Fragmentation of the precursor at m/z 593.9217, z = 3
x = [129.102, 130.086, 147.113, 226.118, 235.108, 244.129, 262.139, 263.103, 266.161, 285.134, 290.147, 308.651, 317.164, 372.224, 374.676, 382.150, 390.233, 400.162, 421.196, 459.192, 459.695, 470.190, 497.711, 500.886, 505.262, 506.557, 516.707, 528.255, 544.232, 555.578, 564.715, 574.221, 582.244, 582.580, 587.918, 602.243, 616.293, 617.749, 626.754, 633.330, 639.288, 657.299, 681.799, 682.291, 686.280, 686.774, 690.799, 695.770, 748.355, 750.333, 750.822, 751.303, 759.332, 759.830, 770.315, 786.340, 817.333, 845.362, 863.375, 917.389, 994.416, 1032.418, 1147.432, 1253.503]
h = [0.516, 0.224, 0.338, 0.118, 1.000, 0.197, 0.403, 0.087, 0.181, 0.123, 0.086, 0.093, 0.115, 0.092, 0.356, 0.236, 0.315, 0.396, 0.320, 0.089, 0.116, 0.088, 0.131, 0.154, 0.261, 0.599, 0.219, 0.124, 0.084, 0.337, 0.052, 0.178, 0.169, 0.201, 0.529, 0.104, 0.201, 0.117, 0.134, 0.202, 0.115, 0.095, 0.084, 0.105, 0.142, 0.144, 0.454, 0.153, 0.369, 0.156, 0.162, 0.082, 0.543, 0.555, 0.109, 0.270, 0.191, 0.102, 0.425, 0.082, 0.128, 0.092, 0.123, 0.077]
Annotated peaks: 147.11 = y1 +K, 262.14 = y2 +D, 390.23 = y3 +K, 505.26 = y4 +D, 633.33 = y5 +Q, 317.16 = y5^2, 748.36 = y6 +D, 374.68 = y6^2, 863.38 = y7 +D, 994.42 = y8 +M, 497.71 = y8^2, 626.75 = y10^2 +EE, 690.80 = y11^2 +K, 759.33 = y12^2 +H, 506.56 = y12^3, 555.58 = y13^3 +F, 263.10 = b2 +DF, 400.16 = b3 +H, 528.26 = b4 +K, 657.30 = b5 +E, 786.34 = b6 +E, 917.39 = b7 +M, 459.19 = b7^2, 1032.42 = b8 +D, 516.71 = b8^2, 1147.43 = b9 +D, 574.22 = b9^2, 695.77 = b11^2 +QD, 817.33 = b13^2 +KD, 129.10 = y1-18, 130.09 = y1-17, 244.13 = y2-18, 372.22 = y3-18, 616.29 = y5-17, 308.65 = y5-17^2, 845.36 = y7-18, 617.75 = y10-18^2, 681.80 = y11-18^2, 682.29 = y11-17^2, 750.33 = y12-18^2, 382.15 = b3-18, 639.29 = b5-18, 751.30 = b12-17^2, 235.11 = a2, 587.92 = prec-18^3, 266.16 = int(HK), 285.13 = int(FH), 759.83 = y12^2+i
Best hit: DFHKEEMDDQDKDK - 0.99
Monoisotopic mass: 1778.7417 Da
Matched intensity: 85%
Protein: Thyroid hormone receptor-associated protein 3 (THRAP3, Q9Y2W1)
Residues: 424-437
Protein's organism: Homo sapiens
Precursor neutral mass: 1778.743 Da

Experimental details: Sample from Homo sapiens. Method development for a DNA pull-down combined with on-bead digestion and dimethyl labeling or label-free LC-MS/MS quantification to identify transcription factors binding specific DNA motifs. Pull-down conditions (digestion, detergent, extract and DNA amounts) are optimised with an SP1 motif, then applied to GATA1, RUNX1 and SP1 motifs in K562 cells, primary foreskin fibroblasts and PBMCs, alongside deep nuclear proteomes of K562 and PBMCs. Sample conditions: material: peripheral blood mononuclear cell nuclear extract; treatment: none (nuclear proteome); extract: nuclear extract, FASP digest; method: label-free, SAX fractionation; fraction: SAX pH 4. For these spectra the fragmentation method was HCD.